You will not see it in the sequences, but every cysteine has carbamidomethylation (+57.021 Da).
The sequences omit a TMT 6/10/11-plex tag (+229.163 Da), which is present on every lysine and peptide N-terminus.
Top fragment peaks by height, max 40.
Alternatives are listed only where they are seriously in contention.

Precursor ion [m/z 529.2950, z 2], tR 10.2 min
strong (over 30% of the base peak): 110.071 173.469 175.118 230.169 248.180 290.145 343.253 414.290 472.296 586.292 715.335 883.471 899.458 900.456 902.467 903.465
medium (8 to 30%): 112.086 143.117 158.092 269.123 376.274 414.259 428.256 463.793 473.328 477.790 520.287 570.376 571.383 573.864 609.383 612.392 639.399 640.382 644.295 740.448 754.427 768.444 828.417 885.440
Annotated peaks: 175.118 y1; 586.292 y5; 715.335 y6; 343.253 b1; 472.296 b2; 640.382 b4; 754.427 b5; 883.471 b6; 158.092 y1-NH3; 612.392 a4; 520.287 prec-H2O^2+; 112.086 immonium R-NH3; 230.169 tag ion
Shortlist:
1. LEPANER - highly likely, 95%
Mods: only the fixed ones
Molecular formula: C42[13C]4H77N12[15N]O15
Backbone bonds with an ion: 5 of 6
From protein: Peptidase M20 dimerisation domain-containing protein (CTHT_0041640, G0SAB1)
Taxon: Chaetomium thermophilum
Measured neutral mass: 1056.575 Da
Residues the ladder does not order: P3-A4

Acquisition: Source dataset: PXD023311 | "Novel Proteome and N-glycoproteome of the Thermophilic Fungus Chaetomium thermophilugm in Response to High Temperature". Sample from Thermochaetoides thermophila. Conditions of this sample: strain: CGMCC 3.17990; material: mycelium; medium: CCM medium; time: 3 days growth; temperature: 30, 50 and 55 °C mixed in one TMT set; fraction: 4. Enzyme used for proteolysis: trypsin. Measured on Q Exactive Plus (HCD).